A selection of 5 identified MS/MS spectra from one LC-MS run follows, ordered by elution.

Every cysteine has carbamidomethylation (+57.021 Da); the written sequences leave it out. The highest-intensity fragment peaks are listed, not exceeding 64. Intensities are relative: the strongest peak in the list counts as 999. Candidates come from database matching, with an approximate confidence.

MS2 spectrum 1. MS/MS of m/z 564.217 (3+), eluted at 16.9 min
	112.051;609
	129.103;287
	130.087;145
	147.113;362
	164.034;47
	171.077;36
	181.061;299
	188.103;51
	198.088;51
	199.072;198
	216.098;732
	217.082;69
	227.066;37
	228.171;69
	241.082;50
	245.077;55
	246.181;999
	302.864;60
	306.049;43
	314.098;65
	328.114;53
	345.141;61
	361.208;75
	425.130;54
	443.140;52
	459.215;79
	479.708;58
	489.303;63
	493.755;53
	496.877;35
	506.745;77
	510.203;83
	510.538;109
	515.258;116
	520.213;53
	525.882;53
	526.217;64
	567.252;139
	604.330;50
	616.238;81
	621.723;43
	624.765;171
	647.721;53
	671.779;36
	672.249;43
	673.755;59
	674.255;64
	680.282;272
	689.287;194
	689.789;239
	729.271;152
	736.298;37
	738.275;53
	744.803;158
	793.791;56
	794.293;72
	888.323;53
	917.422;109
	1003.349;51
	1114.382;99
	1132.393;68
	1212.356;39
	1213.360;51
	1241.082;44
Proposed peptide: SQEDSEDS(ph)EDKDVK
ID confidence: 0.95
Calculated mass: 1689.6254 Da | Species: Homo sapiens | Termini: one end was not made by the enzyme
Fragment annotation:
	112.051;609 "unknown"
	129.103;287 "y1-H2O"
	130.087;145 "y1-NH3"
	147.113;362 "y1"
	164.034;47 "unknown"
	171.077;36 "unknown"
	181.061;299 "unknown"
	188.103;51 "a2"
	198.088;51 "b2-H2O"
	199.072;198 "b2-NH3"
	216.098;732 "b2"
	217.082;69 "internal-SE"
	227.066;37 "internal-ED-H2O"
	228.171;69 "y2-H2O"
	241.082;50 "unknown"
	245.077;55 "internal-ED"
	246.181;999 "y2"
	302.864;60 "unknown"
	306.049;43 "unknown"
	314.098;65 "unknown"
	328.114;53 "b3-NH3"
	345.141;61 "b3"
	361.208;75 "y3"
	425.130;54 "unknown"
	443.140;52 "b4-NH3"
	459.215;79 "y8-H3PO4++"
	479.708;58 "unknown"
	489.303;63 "y4"
	493.755;53 "unknown"
	496.877;35 "unknown"
	506.745;77 "unknown"
	510.203;83 "unknown"
	510.538;109 "unknown"
	515.258;116 "unknown"
	520.213;53 "unknown"
	525.882;53 "unknown"
	526.217;64 "unknown"
	567.252;139 "y10-H3PO4++"
	604.330;50 "y5"
	616.238;81 "y10++"
	621.723;43 "unknown"
	624.765;171 "y11-H3PO4++"
	647.721;53 "unknown"
	671.779;36 "unknown"
	672.249;43 "unknown"
	673.755;59 "y11++"
	674.255;64 "y11++ isotope"
	680.282;272 "unknown"
	689.287;194 "y12-H3PO4++"
	689.789;239 "y12-H3PO4++ isotope"
	729.271;152 "y12-H2O++"
	736.298;37 "unknown"
	738.275;53 "y12++"
	744.803;158 "unknown"
	793.791;56 "y13-NH3++"
	794.293;72 "y13-NH3++ isotope"
	888.323;53 "unknown"
	917.422;109 "y8-H3PO4"
	1003.349;51 "unknown"
	1114.382;99 "unknown"
	1132.393;68 "unknown"
	1212.356;39 "unknown"
	1213.360;51 "unknown"
	1241.082;44 "unknown"

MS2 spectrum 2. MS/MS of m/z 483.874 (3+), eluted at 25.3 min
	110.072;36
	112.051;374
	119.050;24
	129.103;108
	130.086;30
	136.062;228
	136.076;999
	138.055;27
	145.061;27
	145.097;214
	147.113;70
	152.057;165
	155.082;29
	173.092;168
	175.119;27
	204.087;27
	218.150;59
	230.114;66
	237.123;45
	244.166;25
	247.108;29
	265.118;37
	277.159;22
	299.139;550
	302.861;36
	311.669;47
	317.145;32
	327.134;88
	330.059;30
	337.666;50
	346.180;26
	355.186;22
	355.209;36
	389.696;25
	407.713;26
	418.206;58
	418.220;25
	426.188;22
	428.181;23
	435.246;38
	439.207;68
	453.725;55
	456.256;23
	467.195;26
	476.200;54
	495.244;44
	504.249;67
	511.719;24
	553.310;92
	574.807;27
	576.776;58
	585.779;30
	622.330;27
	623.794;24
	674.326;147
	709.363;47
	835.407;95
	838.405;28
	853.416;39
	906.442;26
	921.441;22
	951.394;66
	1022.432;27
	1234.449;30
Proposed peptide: YYTAGSSS(ph)PTHAK
ID confidence: 0.98
Calculated mass: 1448.5973 Da | Species: Homo sapiens | Termini: one end was not made by the enzyme
Fragment annotation:
	110.072;36 "imm(H)"
	112.051;374 "unknown"
	119.050;24 "unknown"
	129.103;108 "y1-H2O"
	130.086;30 "y1-NH3"
	136.062;228 "unknown"
	136.076;999 "imm(Y)"
	138.055;27 "unknown"
	145.061;27 "internal-GS"
	145.097;214 "internal-TA-CO"
	147.113;70 "y1"
	152.057;165 "unknown"
	155.082;29 "internal-TA-H2O"
	173.092;168 "internal-TA"
	175.119;27 "unknown"
	204.087;27 "unknown"
	218.150;59 "y2"
	230.114;66 "internal-TAG"
	237.123;45 "internal-YT-CO"
	244.166;25 "unknown"
	247.108;29 "internal-YT-H2O"
	265.118;37 "internal-YT"
	277.159;22 "y5++"
	299.139;550 "a2"
	302.861;36 "unknown"
	311.669;47 "y6-H3PO4++"
	317.145;32 "internal-TAGS"
	327.134;88 "b2"
	330.059;30 "unknown"
	337.666;50 "unknown"
	346.180;26 "unknown"
	355.186;22 "y7-H3PO4++"
	355.209;36 "y3"
	389.696;25 "unknown"
	407.713;26 "unknown"
	418.206;58 "unknown"
	418.220;25 "unknown"
	426.188;22 "unknown"
	428.181;23 "b3"
	435.246;38 "unknown"
	439.207;68 "unknown"
	453.725;55 "unknown"
	456.256;23 "y4"
	467.195;26 "y9-H2O++"
	476.200;54 "y9++"
	495.244;44 "unknown"
	504.249;67 "unknown"
	511.719;24 "y10++"
	553.310;92 "y5"
	574.807;27 "unknown"
	576.776;58 "unknown"
	585.779;30 "unknown"
	622.330;27 "y6-H3PO4"
	623.794;24 "unknown"
	674.326;147 "unknown"
	709.363;47 "y7-H3PO4"
	835.407;95 "unknown"
	838.405;28 "unknown"
	853.416;39 "y9-H3PO4"
	906.442;26 "unknown"
	921.441;22 "unknown"
	951.394;66 "y9"
	1022.432;27 "y10"
	1234.449;30 "unknown"

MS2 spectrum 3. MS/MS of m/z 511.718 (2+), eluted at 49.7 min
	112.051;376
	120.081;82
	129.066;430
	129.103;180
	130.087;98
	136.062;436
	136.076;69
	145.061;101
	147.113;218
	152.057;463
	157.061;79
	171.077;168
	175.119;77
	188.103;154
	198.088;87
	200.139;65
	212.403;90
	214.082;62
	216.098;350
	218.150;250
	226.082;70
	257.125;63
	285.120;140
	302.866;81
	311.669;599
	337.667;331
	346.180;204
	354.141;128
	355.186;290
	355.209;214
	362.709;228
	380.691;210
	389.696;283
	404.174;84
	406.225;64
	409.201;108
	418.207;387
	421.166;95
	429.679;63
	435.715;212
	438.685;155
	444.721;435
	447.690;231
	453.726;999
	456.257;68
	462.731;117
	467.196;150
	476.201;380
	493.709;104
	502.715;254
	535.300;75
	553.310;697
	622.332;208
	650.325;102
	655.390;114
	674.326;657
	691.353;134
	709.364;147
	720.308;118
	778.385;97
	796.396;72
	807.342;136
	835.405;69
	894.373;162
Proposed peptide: AGSSS(ph)PTHAK
ID confidence: 0.99
Calculated mass: 1021.4230 Da | Species: Homo sapiens | Termini: one end was not made by the enzyme
Fragment annotation:
	112.051;376 "unknown"
	120.081;82 "unknown"
	129.066;430 "b2"
	129.103;180 "y1-H2O"
	130.087;98 "y1-NH3"
	136.062;436 "unknown"
	136.076;69 "unknown"
	145.061;101 "internal-GS"
	147.113;218 "y1"
	152.057;463 "unknown"
	157.061;79 "unknown"
	171.077;168 "unknown"
	175.119;77 "unknown"
	188.103;154 "a3"
	198.088;87 "b3-H2O"
	200.139;65 "y2-H2O"
	212.403;90 "unknown"
	214.082;62 "unknown"
	216.098;350 "b3"
	218.150;250 "y2"
	226.082;70 "unknown"
	257.125;63 "unknown"
	285.120;140 "b4-H2O"
	302.866;81 "unknown"
	311.669;599 "y6-H3PO4++"
	337.667;331 "unknown"
	346.180;204 "unknown"
	354.141;128 "unknown"
	355.186;290 "y7-H3PO4++"
	355.209;214 "y3"
	362.709;228 "unknown"
	380.691;210 "unknown"
	389.696;283 "unknown"
	404.174;84 "y7++"
	406.225;64 "unknown"
	409.201;108 "unknown"
	418.207;387 "unknown"
	421.166;95 "unknown"
	429.679;63 "unknown"
	435.715;212 "unknown"
	438.685;155 "y8-H2O++"
	444.721;435 "unknown"
	447.690;231 "y8++"
	453.726;999 "unknown"
	456.257;68 "y4"
	462.731;117 "precursor-H3PO4++"
	467.196;150 "y9-H2O++"
	476.201;380 "y9++"
	493.709;104 "unknown"
	502.715;254 "precursor-H2O++"
	535.300;75 "y5-H2O"
	553.310;697 "y5"
	622.332;208 "y6-H3PO4"
	650.325;102 "unknown"
	655.390;114 "unknown"
	674.326;657 "unknown"
	691.353;134 "unknown"
	709.364;147 "y7-H3PO4"
	720.308;118 "y6"
	778.385;97 "unknown"
	796.396;72 "y8-H3PO4"
	807.342;136 "y7"
	835.405;69 "unknown"
	894.373;162 "y8"

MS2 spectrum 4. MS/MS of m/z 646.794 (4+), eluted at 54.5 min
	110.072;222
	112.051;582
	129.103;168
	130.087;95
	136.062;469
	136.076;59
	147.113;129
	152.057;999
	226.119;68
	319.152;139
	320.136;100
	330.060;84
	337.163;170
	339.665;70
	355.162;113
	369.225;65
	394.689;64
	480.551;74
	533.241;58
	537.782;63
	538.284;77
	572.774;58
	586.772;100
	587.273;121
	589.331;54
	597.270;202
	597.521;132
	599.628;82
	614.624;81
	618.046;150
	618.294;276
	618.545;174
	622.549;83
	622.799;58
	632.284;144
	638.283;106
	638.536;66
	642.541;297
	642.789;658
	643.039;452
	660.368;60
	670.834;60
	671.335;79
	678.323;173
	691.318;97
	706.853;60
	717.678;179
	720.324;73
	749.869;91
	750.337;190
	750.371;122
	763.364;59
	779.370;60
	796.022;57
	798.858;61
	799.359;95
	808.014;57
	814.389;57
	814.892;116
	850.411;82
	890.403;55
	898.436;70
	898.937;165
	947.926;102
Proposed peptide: QAHPQEPAESAHEPRLS(ph)AEYEK
ID confidence: 0.90
Calculated mass: 2583.1391 Da | Species: Homo sapiens | Termini: one end was not made by the enzyme
Fragment annotation:
	110.072;222 "imm(H)"
	112.051;582 "unknown"
	129.103;168 "y1-H2O"
	130.087;95 "y1-NH3"
	136.062;469 "unknown"
	136.076;59 "imm(Y)"
	147.113;129 "y1"
	152.057;999 "unknown"
	226.119;68 "unknown"
	319.152;139 "b3-H2O"
	320.136;100 "b3-NH3"
	330.060;84 "unknown"
	337.163;170 "b3"
	339.665;70 "unknown"
	355.162;113 "internal-PQE"
	369.225;65 "unknown"
	394.689;64 "b7++"
	480.551;74 "unknown"
	533.241;58 "unknown"
	537.782;63 "y9-H3PO4++"
	538.284;77 "y9-H3PO4++ isotope"
	572.774;58 "unknown"
	586.772;100 "y9++"
	587.273;121 "y9++ isotope"
	589.331;54 "unknown"
	597.270;202 "unknown"
	597.521;132 "unknown"
	599.628;82 "unknown"
	614.624;81 "unknown"
	618.046;150 "unknown"
	618.294;276 "unknown"
	618.545;174 "unknown"
	622.549;83 "unknown"
	622.799;58 "unknown"
	632.284;144 "unknown"
	638.283;106 "unknown"
	638.536;66 "unknown"
	642.541;297 "precursor-NH3++++"
	642.789;658 "precursor-NH3++++ isotope"
	643.039;452 "precursor-NH3++++ 2nd isotope"
	660.368;60 "unknown"
	670.834;60 "y11-H3PO4++"
	671.335;79 "y11-H3PO4++ isotope"
	678.323;173 "unknown"
	691.318;97 "b6"
	706.853;60 "unknown"
	717.678;179 "unknown"
	720.324;73 "unknown"
	749.869;91 "y13-H3PO4++"
	750.337;190 "unknown"
	750.371;122 "y13-H3PO4++ isotope"
	763.364;59 "unknown"
	779.370;60 "unknown"
	796.022;57 "unknown"
	798.858;61 "y13++"
	799.359;95 "y13++ isotope"
	808.014;57 "unknown"
	814.389;57 "y14-H3PO4++"
	814.892;116 "unknown"
	850.411;82 "unknown"
	890.403;55 "unknown"
	898.436;70 "y16-H3PO4++"
	898.937;165 "unknown"
	947.926;102 "unknown"

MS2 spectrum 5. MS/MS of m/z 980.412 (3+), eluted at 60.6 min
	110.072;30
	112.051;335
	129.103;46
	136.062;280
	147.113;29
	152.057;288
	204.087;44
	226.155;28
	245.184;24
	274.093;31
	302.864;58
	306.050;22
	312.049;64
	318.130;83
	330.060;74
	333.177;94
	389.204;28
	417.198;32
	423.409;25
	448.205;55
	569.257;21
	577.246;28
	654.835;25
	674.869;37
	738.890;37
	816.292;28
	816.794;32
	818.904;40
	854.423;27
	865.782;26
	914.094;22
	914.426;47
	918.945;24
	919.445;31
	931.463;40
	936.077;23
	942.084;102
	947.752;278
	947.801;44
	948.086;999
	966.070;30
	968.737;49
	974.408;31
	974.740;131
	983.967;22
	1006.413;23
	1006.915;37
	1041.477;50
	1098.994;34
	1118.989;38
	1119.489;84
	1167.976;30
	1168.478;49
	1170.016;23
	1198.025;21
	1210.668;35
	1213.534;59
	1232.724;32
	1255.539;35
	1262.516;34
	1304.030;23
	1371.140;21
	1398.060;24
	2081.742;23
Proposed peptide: TTDVSTPKPAVIHECAEEDDS(ph)EN(deam)GEK
ID confidence: 0.90
Calculated mass: 2938.2063 Da | Species: Homo sapiens
Fragment annotation:
	110.072;30 "imm(H)"
	112.051;335 "unknown"
	129.103;46 "y1-H2O"
	136.062;280 "unknown"
	147.113;29 "y1"
	152.057;288 "unknown"
	204.087;44 "unknown"
	226.155;28 "unknown"
	245.184;24 "unknown"
	274.093;31 "unknown"
	302.864;58 "unknown"
	306.050;22 "unknown"
	312.049;64 "unknown"
	318.130;83 "b3"
	330.060;74 "unknown"
	333.177;94 "y3"
	389.204;28 "a4"
	417.198;32 "b4"
	423.409;25 "unknown"
	448.205;55 "y4"
	569.257;21 "unknown"
	577.246;28 "y5"
	654.835;25 "unknown"
	674.869;37 "unknown"
	738.890;37 "b14++"
	816.292;28 "y14-H3PO4++"
	816.794;32 "y14-H3PO4++ isotope"
	818.904;40 "b15++"
	854.423;27 "b16++"
	865.782;26 "unknown"
	914.094;22 "unknown"
	914.426;47 "unknown"
	918.945;24 "b17++"
	919.445;31 "b17++ isotope"
	931.463;40 "unknown"
	936.077;23 "unknown"
	942.084;102 "unknown"
	947.752;278 "precursor-H3PO4+++"
	947.801;44 "unknown"
	948.086;999 "unknown"
	966.070;30 "unknown"
	968.737;49 "unknown"
	974.408;31 "precursor-H2O+++"
	974.740;131 "precursor-NH3+++"
	983.967;22 "unknown"
	1006.413;23 "y18-H3PO4++"
	1006.915;37 "y18-H3PO4++ isotope"
	1041.477;50 "unknown"
	1098.994;34 "unknown"
	1118.989;38 "y20-H3PO4++"
	1119.489;84 "y20-H3PO4++ isotope"
	1167.976;30 "y20++"
	1168.478;49 "y20++ isotope"
	1170.016;23 "unknown"
	1198.025;21 "unknown"
	1210.668;35 "b12"
	1213.534;59 "unknown"
	1232.724;32 "unknown"
	1255.539;35 "unknown"
	1262.516;34 "unknown"
	1304.030;23 "b23++"
	1371.140;21 "unknown"
	1398.060;24 "unknown"
	2081.742;23 "unknown"

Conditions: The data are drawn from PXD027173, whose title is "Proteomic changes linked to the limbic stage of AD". Sampled organism(s): Homo sapiens. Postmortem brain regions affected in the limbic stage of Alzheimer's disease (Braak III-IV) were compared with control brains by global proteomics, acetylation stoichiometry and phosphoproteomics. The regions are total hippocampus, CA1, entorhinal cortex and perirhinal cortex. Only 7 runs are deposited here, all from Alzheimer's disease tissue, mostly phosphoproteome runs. Enzymatic digestion was performed using trypsin. Acquisition details: instrument Q Exactive HF, fragmentation HCD.